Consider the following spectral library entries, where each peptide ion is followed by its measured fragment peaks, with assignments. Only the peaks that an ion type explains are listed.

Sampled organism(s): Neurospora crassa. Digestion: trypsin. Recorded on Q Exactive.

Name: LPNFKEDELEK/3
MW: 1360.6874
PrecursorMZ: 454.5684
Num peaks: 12
102.055 13 immonium E
120.081 60 immonium F
129.103 100 y1-H2O+
130.087 35 y1-NH3+
147.113 37 y1+
183.150 16 a2+
211.145 6 b2+
258.145 12 y2-H2O+
445.729 6 y7++
518.284 7 y4+
633.316 7 y5+
762.356 9 y6+
Assignment confidence: 0.99